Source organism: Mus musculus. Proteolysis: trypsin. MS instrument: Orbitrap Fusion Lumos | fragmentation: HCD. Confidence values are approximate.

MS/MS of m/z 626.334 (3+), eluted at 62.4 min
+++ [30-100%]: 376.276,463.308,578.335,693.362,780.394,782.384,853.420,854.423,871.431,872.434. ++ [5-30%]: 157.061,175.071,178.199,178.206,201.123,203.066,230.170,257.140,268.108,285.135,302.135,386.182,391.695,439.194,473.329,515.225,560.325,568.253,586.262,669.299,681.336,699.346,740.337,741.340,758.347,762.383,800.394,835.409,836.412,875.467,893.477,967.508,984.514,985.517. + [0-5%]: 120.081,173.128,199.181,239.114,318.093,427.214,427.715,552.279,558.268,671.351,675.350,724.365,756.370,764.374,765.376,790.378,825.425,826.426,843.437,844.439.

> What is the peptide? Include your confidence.
FHTEALTALLSDDSK(+229.16)
Estimated confidence: 99%

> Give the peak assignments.
  376.276 y1
  463.308 y2
  578.335 y3
  693.362 y4
  780.394 y5
  893.477 y6
  285.135 b2
  386.182 b3
  515.225 b4
  586.262 b5
  699.346 b6
  800.394 b7
  871.431 b8
  984.514 b9
  560.325 y3-H2O
  675.350 y4-H2O
  762.383 y5-H2O
  875.467 y6-H2O
  568.253 b5-H2O
  681.336 b6-H2O
  782.384 b7-H2O
  391.695 b7-H2O++
  853.420 b8-H2O
  427.214 b8-H2O++
  257.140 a2
  558.268 a5
  671.351 a6
  843.437 a8
  173.128 int(LS-CO)
  175.071 int(SD-CO)
  201.123 int(LS)
  203.066 int(SD)
  239.114 int(HT)
  302.135 int(TEA)
  318.093 int(SDD)
  439.194 int(HTEA)
  120.081 F immonium
  230.170 cleaved tag
  427.715 b8-H2O++ isotope
  844.439 a8 isotope
  872.434 b8 isotope
  985.517 b9 isotope